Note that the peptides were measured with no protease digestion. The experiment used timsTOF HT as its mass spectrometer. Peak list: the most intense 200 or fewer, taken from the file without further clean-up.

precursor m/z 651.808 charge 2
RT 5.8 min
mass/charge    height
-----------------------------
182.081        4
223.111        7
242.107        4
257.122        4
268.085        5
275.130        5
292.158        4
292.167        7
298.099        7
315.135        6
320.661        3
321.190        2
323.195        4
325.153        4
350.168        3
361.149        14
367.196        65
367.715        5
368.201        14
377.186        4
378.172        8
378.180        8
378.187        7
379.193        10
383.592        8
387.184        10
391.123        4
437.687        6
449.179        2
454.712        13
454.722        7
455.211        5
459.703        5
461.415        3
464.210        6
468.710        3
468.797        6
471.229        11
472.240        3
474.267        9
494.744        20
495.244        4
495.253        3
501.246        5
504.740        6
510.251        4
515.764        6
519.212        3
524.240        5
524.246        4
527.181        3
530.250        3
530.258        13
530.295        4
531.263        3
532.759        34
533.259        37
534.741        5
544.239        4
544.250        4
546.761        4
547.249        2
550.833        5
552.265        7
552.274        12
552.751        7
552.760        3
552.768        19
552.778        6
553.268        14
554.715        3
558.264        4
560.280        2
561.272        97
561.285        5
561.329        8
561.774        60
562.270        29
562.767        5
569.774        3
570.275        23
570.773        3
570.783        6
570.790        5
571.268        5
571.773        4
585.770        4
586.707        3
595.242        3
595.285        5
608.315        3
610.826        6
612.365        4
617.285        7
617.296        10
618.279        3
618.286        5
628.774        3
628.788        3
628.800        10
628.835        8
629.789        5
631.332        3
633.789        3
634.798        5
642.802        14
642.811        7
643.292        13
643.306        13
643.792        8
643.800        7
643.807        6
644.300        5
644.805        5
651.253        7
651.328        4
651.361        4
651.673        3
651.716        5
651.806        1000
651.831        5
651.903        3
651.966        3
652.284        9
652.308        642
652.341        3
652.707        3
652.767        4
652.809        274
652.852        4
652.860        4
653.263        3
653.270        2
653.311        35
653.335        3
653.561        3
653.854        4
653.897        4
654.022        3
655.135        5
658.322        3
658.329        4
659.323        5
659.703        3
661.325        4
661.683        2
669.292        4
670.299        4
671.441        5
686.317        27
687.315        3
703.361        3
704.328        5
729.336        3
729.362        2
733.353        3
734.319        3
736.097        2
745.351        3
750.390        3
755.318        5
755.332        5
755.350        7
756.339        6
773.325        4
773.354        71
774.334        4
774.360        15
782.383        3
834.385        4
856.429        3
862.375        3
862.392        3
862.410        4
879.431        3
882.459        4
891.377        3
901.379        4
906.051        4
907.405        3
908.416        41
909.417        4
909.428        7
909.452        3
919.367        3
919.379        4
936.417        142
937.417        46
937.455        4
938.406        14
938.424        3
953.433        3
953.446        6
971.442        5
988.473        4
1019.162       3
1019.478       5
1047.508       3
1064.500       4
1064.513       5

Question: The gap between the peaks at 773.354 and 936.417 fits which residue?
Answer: The spacing comes out at 163.063. That corresponds to tyrosine (Y), residue mass 163.063.

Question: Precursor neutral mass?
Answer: That works out to 1301.601 Da: (m/z − 1.00728) × 2.

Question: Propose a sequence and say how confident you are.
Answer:
1. GQERSQSYKGY (0.99)

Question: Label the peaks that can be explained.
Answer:
ion	m/z
p²⁺	651.806
b8	936.417
b10²⁺	561.272
b7	773.354
y3	367.196
b10²⁺ 13C	561.774
b8 13C	937.417
a8	908.416
b9²⁺ 13C	533.259
b9²⁺	532.759
b6	686.317
y8²⁺	494.744
b7 13C	774.360
p-H2O²⁺	642.802
y3 13C	368.201
y4	530.258
p-H2O²⁺ 13C	643.306
p-NH3²⁺	643.292
b4	471.229
b7²⁺	387.184
y5	617.296
p-NH3²⁺ 13C	643.792
b7-H2O²⁺	378.172
b7-H2O	755.350
internal YK	292.167
b3-NH3	298.099
b10-H2O²⁺	552.265
b10-NH3²⁺	552.751
b3	315.135
b7-NH3	756.339
p-H2O²⁺ 13C2	643.807
b8-H2O²⁺	459.703
p-NH3²⁺ 13C3	644.805
y8-NH3	971.442
b9	1064.513
p-NH3²⁺ 13C2	644.300
y8²⁺ 13C	495.244
y8	988.473
y1	182.081
a6	658.329
b9-NH3²⁺	524.246
b5	558.264
b6-NH3	669.292
a8 13C	909.417
b8-NH3	919.379
b8²⁺	468.710
y4 13C	531.263
b8 13C2	938.424
y6	745.351
y3-NH3	350.168
b6 13C	687.315

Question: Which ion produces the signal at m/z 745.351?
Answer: The peak at m/z 745.351 is the ion y6, which here means the last 6 residues (QSYKGY), charge 1+.

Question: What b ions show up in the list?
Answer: b3, b4, b5, b6, b7, b8, b9 and b10.

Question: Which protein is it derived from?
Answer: Svs2 protein (Semg1, Q3B802), residues 329 to 339 (shared; other genes: 1).

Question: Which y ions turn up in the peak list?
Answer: y1, y3, y4, y5, y6 and y8.